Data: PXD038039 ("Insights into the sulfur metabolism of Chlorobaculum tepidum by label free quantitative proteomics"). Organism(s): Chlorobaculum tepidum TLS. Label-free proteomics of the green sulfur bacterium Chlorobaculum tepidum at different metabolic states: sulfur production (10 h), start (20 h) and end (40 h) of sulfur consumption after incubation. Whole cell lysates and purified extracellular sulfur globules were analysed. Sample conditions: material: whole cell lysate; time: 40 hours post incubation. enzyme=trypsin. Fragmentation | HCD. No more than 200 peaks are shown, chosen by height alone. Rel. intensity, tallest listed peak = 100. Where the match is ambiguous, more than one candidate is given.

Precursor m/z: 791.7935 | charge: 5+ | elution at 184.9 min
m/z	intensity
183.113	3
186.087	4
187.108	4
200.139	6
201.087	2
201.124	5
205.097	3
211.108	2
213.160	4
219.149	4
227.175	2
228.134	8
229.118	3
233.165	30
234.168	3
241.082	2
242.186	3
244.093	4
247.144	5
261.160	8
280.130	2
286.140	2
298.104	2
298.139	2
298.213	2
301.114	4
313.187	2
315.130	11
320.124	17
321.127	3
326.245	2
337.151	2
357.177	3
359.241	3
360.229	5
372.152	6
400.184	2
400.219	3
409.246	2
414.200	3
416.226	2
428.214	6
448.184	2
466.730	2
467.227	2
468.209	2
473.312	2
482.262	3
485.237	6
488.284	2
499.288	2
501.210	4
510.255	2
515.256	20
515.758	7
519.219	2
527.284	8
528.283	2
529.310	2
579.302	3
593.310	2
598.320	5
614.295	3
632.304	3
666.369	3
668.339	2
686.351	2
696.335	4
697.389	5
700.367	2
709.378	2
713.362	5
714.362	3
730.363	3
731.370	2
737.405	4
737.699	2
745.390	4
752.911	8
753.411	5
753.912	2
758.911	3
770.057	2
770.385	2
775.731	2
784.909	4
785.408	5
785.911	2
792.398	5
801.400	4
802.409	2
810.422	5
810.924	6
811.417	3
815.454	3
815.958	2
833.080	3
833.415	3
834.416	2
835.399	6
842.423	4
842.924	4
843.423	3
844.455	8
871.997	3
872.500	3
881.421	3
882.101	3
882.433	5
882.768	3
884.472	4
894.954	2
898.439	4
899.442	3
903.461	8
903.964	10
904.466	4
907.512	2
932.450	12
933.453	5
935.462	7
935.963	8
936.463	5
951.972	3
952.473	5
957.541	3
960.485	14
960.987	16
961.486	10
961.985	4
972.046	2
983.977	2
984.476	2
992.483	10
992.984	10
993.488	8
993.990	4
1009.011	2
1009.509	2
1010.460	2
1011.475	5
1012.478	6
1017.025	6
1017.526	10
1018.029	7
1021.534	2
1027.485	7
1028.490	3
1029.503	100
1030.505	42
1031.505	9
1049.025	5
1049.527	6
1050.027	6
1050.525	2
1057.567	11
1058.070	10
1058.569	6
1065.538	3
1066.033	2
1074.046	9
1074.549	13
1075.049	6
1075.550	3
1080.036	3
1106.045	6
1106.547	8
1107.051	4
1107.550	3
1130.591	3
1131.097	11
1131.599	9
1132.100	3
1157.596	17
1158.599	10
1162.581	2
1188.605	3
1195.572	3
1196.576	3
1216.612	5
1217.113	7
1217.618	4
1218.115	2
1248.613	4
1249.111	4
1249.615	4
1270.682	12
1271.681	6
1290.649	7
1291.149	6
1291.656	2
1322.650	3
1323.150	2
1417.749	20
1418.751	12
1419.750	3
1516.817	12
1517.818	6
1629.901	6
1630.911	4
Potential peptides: {"VAENLWGQEVSVFGDLNLNWDVVREHFAHLM(+15.99)ASR": "very likely, 90%"}
Modified residues: oxidation on M31
Formula: C177H264N50O52S
Precursor mass error: +1.0 ppm
Share of listed intensity explained: 35%
Cleavages seen: 16 of 33
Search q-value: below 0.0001
Protein match: arsenite-transporting ATPase (CT0980, Q8KDR5)
Location: 58-91
Species: Chlorobaculum tepidum
Ion assignments:
| m/z | ion |
|---|---|
| 960.987 | y(16)-CH4SO++ isotope |
| 960.485 | y(16)-CH4SO++ |
| 1074.549 | y(18)-CH4SO++ isotope |
| 961.486 | y(16)-CH4SO++ 2nd isotope |
| 992.483 | y(16)++ |
| 992.984 | y(16)++ isotope |
| 1017.526 | y(17)-CH4SO++ isotope |
| 903.964 | y(15)-CH4SO++ isotope |
| 1074.046 | y(18)-CH4SO++ |
| 752.911 | y(13)-CH4SO++ |
| 903.461 | y(15)-CH4SO++ |
| 993.488 | y(16)++ 2nd isotope |
| 935.963 | y(15)++ isotope |
| 527.284 | b(5) |
| 1106.547 | y(18)++ isotope |
| 935.462 | y(15)++ |
| 1027.485 | b(9) |
| 1217.113 | y(21)-CH4SO++ isotope |
| 1018.029 | y(17)-CH4SO++ 2nd isotope |
| 1017.025 | y(17)-CH4SO++ |
| 1050.027 | y(17)++ 2nd isotope |
| 1049.527 | y(17)++ isotope |
| 1075.049 | y(18)-CH4SO++ 2nd isotope |
| 1106.045 | y(18)++ |
| 810.924 | y(14)-CH4SO++ isotope |
| 810.422 | y(14)-CH4SO++ |
| 713.362 | b(6) |
| 1049.025 | y(17)++ |
| 753.411 | y(13)-CH4SO++ isotope |
| 936.463 | y(15)++ 2nd isotope |
| 785.408 | y(13)++ isotope |
| 1216.612 | y(21)-CH4SO++ |
| 1107.051 | y(18)++ 2nd isotope |
| 898.439 | b(8) |
| 696.335 | b(6)-NH3 |
| 842.423 | y(14)++ |
| 961.985 | y(16)-CH4SO++ 3rd isotope |
| 1217.618 | y(21)-CH4SO++ 2nd isotope |
| 784.909 | y(13)++ |
| 884.472 | y(8)-CH4SO |
| 1249.615 | y(21)++ 2nd isotope |
| 1249.111 | y(21)++ isotope |
| 1248.613 | y(21)++ |
| 801.400 | y(7) |
| 842.924 | y(14)++ isotope |
| 904.466 | y(15)-CH4SO++ 2nd isotope |
| 737.405 | y(7)-CH4SO |
| 993.990 | y(16)++ 3rd isotope |
| 843.423 | y(14)++ 2nd isotope |
| 1130.591 | y(19)-CH4SO++ |
| 1075.550 | y(18)-CH4SO++ 3rd isotope |
| 1107.550 | y(18)++ 3rd isotope |
| 666.369 | y(6)-CH4SO |
| 414.200 | b(4) |
| 714.362 | b(6) isotope |
| 881.421 | b(8)-NH3 |
| 1195.572 | b(11)-H2O |
| 730.363 | y(6) |
| 357.177 | y(6)-NH3++ |
| 1028.490 | b(9) isotope |
| 899.442 | b(8) isotope |
| 1196.576 | b(11)-H2O isotope |
| 1010.460 | b(9)-NH3 |
| 753.912 | y(13)-CH4SO++ 2nd isotope |
| 984.476 | y(16)-NH3++ isotope |
| 499.288 | a(5) |
| 1218.115 | y(21)-CH4SO++ 3rd isotope |
| 529.310 | y(5)-CH4SO |
| 1021.534 | y(9)-CH4SO |
| 510.255 | b(5)-NH3 |
| 528.283 | b(5) isotope |
| 1050.525 | y(17)++ 3rd isotope |
| 731.370 | y(6) isotope |
| 983.977 | y(16)-NH3++ |
| 593.310 | y(5) |
| 1162.581 | y(19)++ |
| 785.911 | y(13)++ 2nd isotope |
| 737.699 | y(18)+++ |
| 802.409 | y(7) isotope |
| 416.226 | y(4)-CH4SO |
Probable co-eluting peptide: IFGDQALLVFLKPPSMEELAR, charge 3, m/z 792.10; its peaks: b(2) 261.160, y(3) 359.241, y(4) 488.284, b(6) 632.304, b(7) 745.390, y(7) 835.399, y(8) 932.450, b(9) 957.541, y(9) 1029.503, y(10) 1157.596, y(11) 1270.682, y(12) 1417.749, y(13) 1516.817, y(14) 1629.901